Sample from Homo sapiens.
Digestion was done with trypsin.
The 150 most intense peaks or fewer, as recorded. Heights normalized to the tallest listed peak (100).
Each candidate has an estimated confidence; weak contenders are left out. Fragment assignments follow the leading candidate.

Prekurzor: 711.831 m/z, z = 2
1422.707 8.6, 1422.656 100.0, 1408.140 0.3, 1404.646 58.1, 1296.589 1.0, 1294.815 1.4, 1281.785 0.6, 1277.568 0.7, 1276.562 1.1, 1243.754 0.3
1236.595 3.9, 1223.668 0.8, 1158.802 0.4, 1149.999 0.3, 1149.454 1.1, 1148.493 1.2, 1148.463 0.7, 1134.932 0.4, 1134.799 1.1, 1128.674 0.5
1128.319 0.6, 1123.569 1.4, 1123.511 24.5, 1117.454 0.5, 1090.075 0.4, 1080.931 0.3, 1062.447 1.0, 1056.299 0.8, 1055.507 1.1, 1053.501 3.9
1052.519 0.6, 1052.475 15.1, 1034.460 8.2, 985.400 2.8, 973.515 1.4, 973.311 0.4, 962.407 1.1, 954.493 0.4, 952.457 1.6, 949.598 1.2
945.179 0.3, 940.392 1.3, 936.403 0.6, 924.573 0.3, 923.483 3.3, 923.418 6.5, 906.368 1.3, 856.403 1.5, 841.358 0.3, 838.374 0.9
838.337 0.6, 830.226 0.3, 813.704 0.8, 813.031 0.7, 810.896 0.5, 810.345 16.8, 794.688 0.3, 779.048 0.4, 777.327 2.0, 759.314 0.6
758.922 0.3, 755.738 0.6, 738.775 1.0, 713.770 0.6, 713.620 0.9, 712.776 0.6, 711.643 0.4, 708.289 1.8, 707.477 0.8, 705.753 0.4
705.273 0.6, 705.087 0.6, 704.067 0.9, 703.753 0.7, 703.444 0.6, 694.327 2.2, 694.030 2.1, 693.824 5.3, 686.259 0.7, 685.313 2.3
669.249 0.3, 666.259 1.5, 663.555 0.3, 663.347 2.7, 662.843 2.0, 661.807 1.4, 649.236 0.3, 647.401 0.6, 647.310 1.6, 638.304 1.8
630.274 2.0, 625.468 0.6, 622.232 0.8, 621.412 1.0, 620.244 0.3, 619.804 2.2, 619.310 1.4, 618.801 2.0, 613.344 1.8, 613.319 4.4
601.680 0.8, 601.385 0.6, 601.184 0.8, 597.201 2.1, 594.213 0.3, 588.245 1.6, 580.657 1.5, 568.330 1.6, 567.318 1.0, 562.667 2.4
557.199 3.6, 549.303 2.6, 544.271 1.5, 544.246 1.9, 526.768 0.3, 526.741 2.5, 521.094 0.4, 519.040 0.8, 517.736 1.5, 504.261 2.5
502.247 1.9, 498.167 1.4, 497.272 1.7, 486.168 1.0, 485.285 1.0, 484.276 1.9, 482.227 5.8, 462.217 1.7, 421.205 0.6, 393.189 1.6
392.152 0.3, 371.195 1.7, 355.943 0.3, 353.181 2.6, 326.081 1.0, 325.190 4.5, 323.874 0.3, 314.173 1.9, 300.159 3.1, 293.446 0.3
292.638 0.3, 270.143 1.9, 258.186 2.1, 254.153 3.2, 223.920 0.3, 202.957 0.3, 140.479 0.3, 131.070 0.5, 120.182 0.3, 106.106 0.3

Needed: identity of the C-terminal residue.
K, that is, lysine.

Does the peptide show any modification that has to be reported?
Affirmative: phosphorylation on Y7.

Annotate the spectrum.
258.186 [y2-NH3], 300.159 [b3], 314.173 [int. LAE], 353.181 [b4-H2O], 371.195 [b4], 462.217 [y6++], 482.227 [b5-H2O], 486.168 [int. ELY(+79.97)], 517.736 [y7-H2O++], 526.741 [y7++], 549.303 [y4-H2O], 557.199 [int. AELY(+79.97)], 567.318 [y4], 613.319 [b6], 618.801 [y9++], 630.274 [b10-NH3++], 638.304 [y10-H2O++], 647.310 [y10++], 662.843 [parent-H3PO4++], 663.347 [parent-H3PO4++ iso1], 810.345 [y5], 838.337 [b7-H2O], 923.418 [y6], 985.400 [b8], 1034.460 [y7-H2O], 1052.475 [y7], 1123.511 [y8], 1148.463 [b9], 1236.595 [y9], 1276.562 [b10], 1277.568 [b10 iso1], 1422.656 [parent]

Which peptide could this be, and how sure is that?
EGLAELY(+79.97)EYKK - 99%

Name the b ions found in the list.
b3, b4, b6, b8, b9 and b10.

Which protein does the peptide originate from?
Cytoskeleton-associated protein 5 (CKAP5, Q14008), residues 1848 to 1858.